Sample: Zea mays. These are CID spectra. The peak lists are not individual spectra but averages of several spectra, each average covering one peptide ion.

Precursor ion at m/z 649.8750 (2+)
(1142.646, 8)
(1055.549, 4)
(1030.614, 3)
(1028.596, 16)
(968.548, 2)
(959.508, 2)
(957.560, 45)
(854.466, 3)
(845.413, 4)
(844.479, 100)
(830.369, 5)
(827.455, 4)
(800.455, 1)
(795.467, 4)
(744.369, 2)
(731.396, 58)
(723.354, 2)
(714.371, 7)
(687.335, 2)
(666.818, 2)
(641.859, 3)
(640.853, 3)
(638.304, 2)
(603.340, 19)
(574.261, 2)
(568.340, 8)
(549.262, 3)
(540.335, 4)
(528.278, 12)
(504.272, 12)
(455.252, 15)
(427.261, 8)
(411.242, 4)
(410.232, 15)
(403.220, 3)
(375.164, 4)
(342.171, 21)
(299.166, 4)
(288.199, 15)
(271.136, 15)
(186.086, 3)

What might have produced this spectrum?
GVNAIIQVTDLR (99%)

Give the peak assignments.
288.199 [y2]; 403.220 [y3]; 504.272 [y4]; 603.340 [y5]; 731.396 [y6]; 844.479 [y7]; 957.560 [y8]; 1028.596 [y9]; 1142.646 [y10]; 271.136 [b3]; 342.171 [b4]; 455.252 [b5]; 568.340 [b6]; 795.467 [b8]; 714.371 [y6-NH3]; 827.455 [y7-NH3]; 427.261 [a5]; 540.335 [a6]; 640.853 [p-H2O++]; 186.086 [internal-NA]; 299.166 [internal-NAI]